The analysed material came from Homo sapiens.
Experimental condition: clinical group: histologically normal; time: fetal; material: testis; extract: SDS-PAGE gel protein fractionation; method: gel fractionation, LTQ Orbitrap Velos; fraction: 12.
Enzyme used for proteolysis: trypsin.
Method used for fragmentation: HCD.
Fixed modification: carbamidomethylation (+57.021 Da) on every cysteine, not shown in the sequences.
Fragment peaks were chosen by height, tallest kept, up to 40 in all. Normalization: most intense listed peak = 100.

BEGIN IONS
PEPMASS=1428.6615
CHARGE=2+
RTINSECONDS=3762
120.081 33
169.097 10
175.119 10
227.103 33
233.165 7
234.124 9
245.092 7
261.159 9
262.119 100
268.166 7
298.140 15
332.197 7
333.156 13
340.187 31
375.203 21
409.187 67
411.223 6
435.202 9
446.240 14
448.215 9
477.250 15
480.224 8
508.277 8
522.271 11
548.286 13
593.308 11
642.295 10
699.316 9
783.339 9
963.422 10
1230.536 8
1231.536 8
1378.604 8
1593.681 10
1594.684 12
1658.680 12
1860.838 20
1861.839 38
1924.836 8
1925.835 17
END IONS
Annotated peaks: [(175.119, "y1"), (448.215, "y4"), (642.295, "y6"), (1924.836, "y18"), (262.119, "b2"), (409.187, "b3"), (522.271, "b4"), (593.308, "b5"), (1230.536, "y12-CH4SO"), (1593.681, "y15-CH4SO"), (1860.838, "y18-CH4SO"), (245.092, "b2-NH3"), (234.124, "a2"), (169.097, "internal-AP"), (227.103, "internal-PE"), (233.165, "internal-FL-CO"), (261.159, "internal-FL"), (268.166, "internal-PAV"), (298.140, "internal-APE"), (332.197, "internal-FLA"), (340.187, "internal-PEL"), (375.203, "internal-NFL"), (411.223, "internal-LAPE"), (446.240, "internal-NFLA"), (508.277, "internal-PELPA"), (120.081, "immonium F"), (1231.536, "y12-CH4SO M+1"), (1594.684, "y15-CH4SO M+1"), (1861.839, "y18-CH4SO M+1"), (1925.835, "y18 M+1")]
Sequence: FNFLAPELPAVSEFSTSETM[Oxidation]GHSADR
Match confidence: fairly high
Other possibilities: none
Elemental formula: C125H186N32O43S | Calculated monoisotopic mass: 2855.3072 Da | Mass error: +0.4 ppm | Bonds covered: 8 of 25 | Precursor neutral mass: 2855.308 Da